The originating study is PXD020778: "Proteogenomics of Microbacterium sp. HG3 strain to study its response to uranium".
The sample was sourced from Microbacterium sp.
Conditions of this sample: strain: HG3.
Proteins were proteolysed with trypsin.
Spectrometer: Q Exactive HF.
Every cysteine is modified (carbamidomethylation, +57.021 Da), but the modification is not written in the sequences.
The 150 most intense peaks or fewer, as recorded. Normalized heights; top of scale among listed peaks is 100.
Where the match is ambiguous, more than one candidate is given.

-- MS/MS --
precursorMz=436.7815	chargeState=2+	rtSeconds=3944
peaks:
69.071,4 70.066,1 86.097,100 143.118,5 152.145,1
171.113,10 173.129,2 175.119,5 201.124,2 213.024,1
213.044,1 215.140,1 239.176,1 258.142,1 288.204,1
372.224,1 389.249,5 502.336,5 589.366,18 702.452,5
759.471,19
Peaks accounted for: imm(L/I) at 86.097, a2 at 143.118, b2 at 171.113, internal-LS-CO at 173.129, y1 at 175.119, internal-LS at 201.124, internal-LT at 215.140, y2 at 288.204, y3-NH3 at 372.224, y3 at 389.249, y4 at 502.336, y5 at 589.366, y6 at 702.452, y7 at 759.471
Match: IGLSLTLR
Estimated probability: 99%
Modifications: none; Formula: C39H73N11O11; Error: -0.7 ppm; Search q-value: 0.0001; Measured neutral mass: 871.548 Da; Order taken from the database: none